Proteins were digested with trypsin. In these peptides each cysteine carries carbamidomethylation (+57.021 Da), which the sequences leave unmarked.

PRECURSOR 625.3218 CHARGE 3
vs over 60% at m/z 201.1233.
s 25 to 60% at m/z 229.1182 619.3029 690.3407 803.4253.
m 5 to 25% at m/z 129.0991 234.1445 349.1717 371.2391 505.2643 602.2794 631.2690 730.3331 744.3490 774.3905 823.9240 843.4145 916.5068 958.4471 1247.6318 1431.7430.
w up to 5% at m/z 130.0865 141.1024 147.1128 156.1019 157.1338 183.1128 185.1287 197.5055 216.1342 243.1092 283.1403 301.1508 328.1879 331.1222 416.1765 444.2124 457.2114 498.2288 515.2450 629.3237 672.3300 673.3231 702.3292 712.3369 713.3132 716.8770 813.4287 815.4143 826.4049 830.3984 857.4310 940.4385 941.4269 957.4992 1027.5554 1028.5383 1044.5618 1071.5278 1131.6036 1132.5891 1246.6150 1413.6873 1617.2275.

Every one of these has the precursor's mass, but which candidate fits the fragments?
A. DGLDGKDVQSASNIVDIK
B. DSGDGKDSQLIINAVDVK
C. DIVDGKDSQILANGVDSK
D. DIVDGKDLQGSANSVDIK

Answer: C

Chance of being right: 99%
Peak identities:
| m/z | ion |
|---|---|
| 201.1233 | a2 |
| 690.3407 | y7 |
| 803.4253 | y8 |
| 229.1182 | b2 |
| 619.3029 | y6 |
| 958.4471 | b9 |
| 234.1445 | y2 |
| 349.1717 | y3 |
| 916.5068 | y9 |
| 505.2643 | y5 |
| 1431.7430 | y14 |
| 602.2794 | y6-NH3 |
| 1246.6150 | y12 |
| 1071.5278 | b10 |
| 673.3231 | y7-NH3 |
| 328.1879 | b3 |
| 147.1128 | y1 |
| 301.1508 | y6-H2O²⁺ |
| 216.1342 | y2-H2O |
| 941.4269 | b9-NH3 |
| 157.1338 | int. LA-CO |
| 185.1287 | int. LA |
| 940.4385 | b9-H2O |
| 243.1092 | int. ANG |
| 1027.5554 | y10-NH3 |
| 672.3300 | y7-H2O |
| 1044.5618 | y10 |
| 416.1765 | int. DGKD |
| 1131.6036 | y11 |
| 130.0865 | y1-NH3 |
| 331.1222 | int. DSQ |
| 830.3984 | b8 |